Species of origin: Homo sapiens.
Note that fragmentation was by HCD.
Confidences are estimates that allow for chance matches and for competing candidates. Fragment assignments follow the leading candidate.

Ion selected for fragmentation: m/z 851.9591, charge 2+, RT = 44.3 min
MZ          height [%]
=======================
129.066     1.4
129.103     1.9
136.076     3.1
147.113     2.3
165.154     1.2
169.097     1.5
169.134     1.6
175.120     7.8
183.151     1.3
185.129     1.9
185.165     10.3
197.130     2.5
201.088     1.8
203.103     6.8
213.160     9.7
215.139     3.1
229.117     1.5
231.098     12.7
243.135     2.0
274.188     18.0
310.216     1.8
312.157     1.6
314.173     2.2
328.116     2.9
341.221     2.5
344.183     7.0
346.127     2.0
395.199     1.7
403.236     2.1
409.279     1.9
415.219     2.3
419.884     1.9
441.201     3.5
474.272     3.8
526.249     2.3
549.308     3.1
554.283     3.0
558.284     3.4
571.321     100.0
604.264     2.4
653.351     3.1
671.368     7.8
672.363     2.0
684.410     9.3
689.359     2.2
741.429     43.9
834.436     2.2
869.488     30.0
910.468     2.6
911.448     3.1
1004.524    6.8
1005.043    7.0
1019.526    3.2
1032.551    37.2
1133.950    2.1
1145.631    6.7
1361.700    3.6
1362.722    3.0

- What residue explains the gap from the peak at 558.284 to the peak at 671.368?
  Taking the difference yields 113.084, in agreement with leucine or isoleucine (L/I), residue mass 113.084.

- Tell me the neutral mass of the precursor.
  A neutral mass of 1701.904 Da follows from (m/z − 1.00728) × 2.

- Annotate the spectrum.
  571.321: y(5), 741.429: y(7), 1032.551: y(9), 869.488: y(8), 274.188: y(2), 185.165: a(2), 213.160: b(2), 684.410: y(6), 671.368: b(6), 175.120: y(1), 1145.631: y(10), 474.272: y(4), 1361.700: y(12), 558.284: b(5), 653.351: b(6)-H2O, 215.139: internal TL, 136.076: Y immonium, 554.283: y(5)-NH3, 328.116: internal EDT-H2O, 197.130: internal TL-H2O, 834.436: b(7), 403.236: y(3), 346.127: internal EDT, 672.363: y(12)-H2O 2+, 201.088: internal AE, 169.097: internal PA, 229.117: internal VE

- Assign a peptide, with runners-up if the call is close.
  LVEDTLYQGLPAEVR (secure, 99%)

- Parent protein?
  Volume-regulated anion channel subunit LRRC8E (LRRC8E, Q6NSJ5), residues 776 to 790.

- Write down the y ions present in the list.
  y1, y2, y3, y4, y5, y6, y7, y8, y9, y10 and y12.

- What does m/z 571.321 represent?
  The annotation at m/z 571.321 is y(5), which stands for the last 5 residues (PAEVR), charge 1+.

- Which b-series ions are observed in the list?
  b2, b5, b6 and b7.